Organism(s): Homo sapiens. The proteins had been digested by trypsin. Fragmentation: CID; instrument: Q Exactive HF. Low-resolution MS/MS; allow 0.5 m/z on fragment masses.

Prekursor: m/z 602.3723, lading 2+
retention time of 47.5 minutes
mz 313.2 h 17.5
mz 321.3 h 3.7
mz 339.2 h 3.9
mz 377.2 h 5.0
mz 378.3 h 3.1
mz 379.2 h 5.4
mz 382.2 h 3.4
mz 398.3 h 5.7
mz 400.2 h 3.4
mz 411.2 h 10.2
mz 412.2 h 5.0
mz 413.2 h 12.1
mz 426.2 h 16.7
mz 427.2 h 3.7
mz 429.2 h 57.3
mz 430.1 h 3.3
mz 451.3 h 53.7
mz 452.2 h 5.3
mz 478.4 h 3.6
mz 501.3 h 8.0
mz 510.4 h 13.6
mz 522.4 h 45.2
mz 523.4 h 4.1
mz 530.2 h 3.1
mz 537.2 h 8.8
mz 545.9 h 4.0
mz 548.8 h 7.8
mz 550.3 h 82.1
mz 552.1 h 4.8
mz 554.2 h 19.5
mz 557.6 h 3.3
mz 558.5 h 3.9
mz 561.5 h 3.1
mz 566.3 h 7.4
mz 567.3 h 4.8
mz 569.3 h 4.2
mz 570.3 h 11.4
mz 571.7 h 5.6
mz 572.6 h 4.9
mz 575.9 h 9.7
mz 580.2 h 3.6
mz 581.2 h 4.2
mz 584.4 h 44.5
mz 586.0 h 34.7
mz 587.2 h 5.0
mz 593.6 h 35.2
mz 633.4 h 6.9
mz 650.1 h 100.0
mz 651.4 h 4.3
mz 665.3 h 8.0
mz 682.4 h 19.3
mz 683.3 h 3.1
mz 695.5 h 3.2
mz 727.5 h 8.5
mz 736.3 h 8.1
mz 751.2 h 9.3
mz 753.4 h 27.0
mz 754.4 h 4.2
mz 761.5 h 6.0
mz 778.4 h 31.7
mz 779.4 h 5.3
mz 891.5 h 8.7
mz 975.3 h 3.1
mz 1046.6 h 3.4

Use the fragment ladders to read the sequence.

Taking the precursor at m/z 602.3723 with its charge of 2+, we get a neutral mass of 1202.730 Da.

y ladder, read from the C-terminal end, beginning with water plus a proton (19.018):
y1 451.3: +432.3 = K(+304.21)
y2 522.4: +71.1 = A
y4 778.4: +256.0 = a gap consistent with Q + Q
y5 891.5: +113.1 = L/I
From the last y ion up to MH+: 312.2 = a gap consistent with R + R

From a start of one proton (1.007), the b ions read from the N-terminal end:
b? 313.2: +312.2 = a gap consistent with R + R
b? 426.2: +113.0 = L/I
b? 554.2: +128.0 = Q
b? 682.4: +128.2 = Q
b? 753.4: +71.0 = A
From: last b ion; to: whole peptide (MH+ - H2O); difference: 432.3 = K(+304.21)

Result: <312.2>LQQAK(+304.21), incomplete where a mass is shown. I and L are not distinguished.

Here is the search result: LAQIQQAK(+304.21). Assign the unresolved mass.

The gap of 312.2 is LAQ, calculated 312.180.
Whole peptide: calculated 1202.731 Da, measured 1202.730.

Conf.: 0.99
Interpreted peaks: b3 = 313.2, a4 = 398.3, b4 = 426.2, b4 M+1 = 427.2, y1 = 451.3, y1 M+1 = 452.2, y6^2+ = 510.4, y2 = 522.4, y2 M+1 = 523.4, b5-NH3 = 537.2, y7^2+ = 545.9, b5 = 554.2, parent-H2O^2+ = 593.6, y3-NH3 = 633.4, b6-NH3 = 665.3, b6 = 682.4, b6 M+1 = 683.3, b7-NH3 = 736.3, b7 = 753.4, b7 M+1 = 754.4, y4-NH3 = 761.5, y4 = 778.4, y4 M+1 = 779.4, y5 = 891.5